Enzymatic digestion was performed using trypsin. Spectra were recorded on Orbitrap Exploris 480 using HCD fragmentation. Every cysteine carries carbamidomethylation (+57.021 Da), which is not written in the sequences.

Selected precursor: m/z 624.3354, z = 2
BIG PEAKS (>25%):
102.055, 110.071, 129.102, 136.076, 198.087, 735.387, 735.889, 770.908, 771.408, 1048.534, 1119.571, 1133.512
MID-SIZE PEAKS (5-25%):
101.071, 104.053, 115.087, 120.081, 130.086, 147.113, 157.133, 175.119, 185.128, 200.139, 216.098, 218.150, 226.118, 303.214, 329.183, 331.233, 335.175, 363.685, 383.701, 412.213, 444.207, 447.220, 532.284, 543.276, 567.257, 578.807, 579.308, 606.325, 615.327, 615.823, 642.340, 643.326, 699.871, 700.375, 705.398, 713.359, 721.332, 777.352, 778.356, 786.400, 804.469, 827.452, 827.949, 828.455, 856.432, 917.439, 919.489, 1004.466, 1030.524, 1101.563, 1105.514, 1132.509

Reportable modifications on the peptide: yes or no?
The answer is no.

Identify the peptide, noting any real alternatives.
KAEDVVSGMLAK, very strong

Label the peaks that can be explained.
{"imm. E": 102.055, "imm. M": 104.053, "y1-H2O": 129.102, "y1-NH3": 130.086, "y1": 147.113, "b2": 200.139, "y2": 218.150, "b3": 329.183, "y3": 331.233, "b4": 444.207, "b5": 543.276, "y6": 606.325, "p-H2O++": 615.327, "p-NH3++": 615.823, "b6": 642.340, "y7": 705.398, "b8": 786.400, "y8": 804.469, "b9": 917.439, "y9": 919.489, "b10": 1030.524, "y10": 1048.534, "b11": 1101.563, "y11": 1119.571}

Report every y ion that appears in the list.
y1, y2, y3, y6, y7, y8, y9, y10 and y11.

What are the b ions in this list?
b2, b3, b4, b5, b6, b8, b9, b10 and b11.

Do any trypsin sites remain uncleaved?
1, namely after K1.

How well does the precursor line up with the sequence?
The theoretical value, m/z 624.3368, yields a relative error of -2.3 ppm.